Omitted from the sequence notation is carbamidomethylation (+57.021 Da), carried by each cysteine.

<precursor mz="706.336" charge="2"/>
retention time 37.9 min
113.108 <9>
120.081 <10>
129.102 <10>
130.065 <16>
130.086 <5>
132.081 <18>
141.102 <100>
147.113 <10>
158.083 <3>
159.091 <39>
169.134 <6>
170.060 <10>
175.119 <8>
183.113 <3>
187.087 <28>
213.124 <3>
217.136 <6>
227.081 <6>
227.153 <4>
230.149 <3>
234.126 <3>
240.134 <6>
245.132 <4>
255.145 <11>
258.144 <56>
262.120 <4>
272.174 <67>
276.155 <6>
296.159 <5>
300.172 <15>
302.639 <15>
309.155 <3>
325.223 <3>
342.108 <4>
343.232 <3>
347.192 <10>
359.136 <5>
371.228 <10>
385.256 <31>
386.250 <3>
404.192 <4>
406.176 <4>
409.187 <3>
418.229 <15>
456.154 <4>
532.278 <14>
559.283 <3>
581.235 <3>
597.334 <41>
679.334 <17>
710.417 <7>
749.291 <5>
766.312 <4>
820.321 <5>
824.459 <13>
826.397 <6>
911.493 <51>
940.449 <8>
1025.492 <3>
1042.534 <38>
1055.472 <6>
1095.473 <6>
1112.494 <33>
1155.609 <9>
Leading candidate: LWGDNFFNAAEK
Confidence: almost certain
Matched intensity: 40%
Backbone bonds with an ion: 10 of 11
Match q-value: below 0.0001
Neutral mass: 1410.657 Da
Order not shown by the fragments: L1-W2
Peak identities:
- y1+, 147.113
- y2+, 276.155
- y3+, 347.192
- y4+, 418.229
- y5+, 532.278
- y6+, 679.334
- y7+, 826.397
- y8+, 940.449
- y9+, 1055.472
- y10+, 1112.494
- b2+, 300.172
- y1-H2O+, 129.102
- y1-NH3+, 130.086
- y2-H2O+, 258.144
- y10-NH3+, 1095.473
- a2+, 272.174
- WGD internal, 359.136
- FNAA internal, 404.192
- NFF internal, 409.187
- immonium F, 120.081
- immonium W, 159.091

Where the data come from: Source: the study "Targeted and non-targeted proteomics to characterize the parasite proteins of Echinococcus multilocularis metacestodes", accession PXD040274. Species: Echinococcus multilocularis. Sample details: material: metacestode vesicle tissue; method: nanoLC C18, Q Exactive, data-dependent label-free. Enzyme: trypsin. Note that fragmentation was by HCD.